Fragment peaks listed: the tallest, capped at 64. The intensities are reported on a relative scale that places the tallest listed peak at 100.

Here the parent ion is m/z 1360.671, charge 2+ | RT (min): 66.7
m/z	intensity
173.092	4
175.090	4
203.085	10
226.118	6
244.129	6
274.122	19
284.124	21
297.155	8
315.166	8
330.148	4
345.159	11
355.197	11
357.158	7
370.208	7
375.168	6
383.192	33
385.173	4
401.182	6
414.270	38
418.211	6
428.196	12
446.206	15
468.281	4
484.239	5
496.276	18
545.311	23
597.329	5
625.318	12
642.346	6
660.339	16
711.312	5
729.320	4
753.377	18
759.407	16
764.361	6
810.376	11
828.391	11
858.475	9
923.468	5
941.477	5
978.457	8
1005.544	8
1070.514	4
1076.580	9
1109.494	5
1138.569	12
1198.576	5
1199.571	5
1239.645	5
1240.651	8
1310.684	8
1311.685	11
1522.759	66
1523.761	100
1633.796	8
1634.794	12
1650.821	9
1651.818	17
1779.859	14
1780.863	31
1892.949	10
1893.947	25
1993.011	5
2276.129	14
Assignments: internal AT = 173.09 | a2 = 175.09 | b2 = 203.09 | internal QP = 226.12 | internal AAT = 244.13 | b3 = 274.12 | internal PAD = 284.12 | b4 = 345.16 | internal MAAT = 375.17 | internal PADV = 383.19 | internal TPAD = 385.17 | y4 = 414.27 | a5 = 418.21 | b5-H2O = 428.20 | b5 = 446.21 | internal PADVI = 496.28 | y5 = 545.31 | internal PADVIE = 625.32 | y6 = 660.34 | b8-H2O = 711.31 | b8 = 729.32 | y14-NH3++ = 753.38 | y7 = 759.41 | b9-H2O = 810.38 | b9 = 828.39 | y8 = 858.48 | b10-H2O = 923.47 | b10 = 941.48 | y9 = 1005.54 | b11 = 1070.51 | y10 = 1076.58 | b12 = 1198.58 | b12 isotope = 1199.57 | y11 = 1239.65 | y12 = 1310.68 | y12 isotope = 1311.69 | y14 = 1522.76 | y14 isotope = 1523.76 | y15-NH3 = 1633.80 | y15-NH3 isotope = 1634.79 | y15 = 1650.82 | y15 isotope = 1651.82 | y16 = 1779.86 | y17 = 1892.95
Candidate sequences: {"AMAATPADVIEQPDAYAFVVDMPGIK": 0.99}
PTMs: none | Monoisotopic mass: 2719.3237 Da | Bonds covered: 18 of 25 | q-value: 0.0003 | Measured neutral mass: 2719.327 Da | Residues whose order the peaks leave open: A1-M2, P6-D8, P13-D14, P23-K26

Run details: Digested with trypsin. The instrument in this experiment was Orbitrap Exploris 480; ions were fragmented by HCD.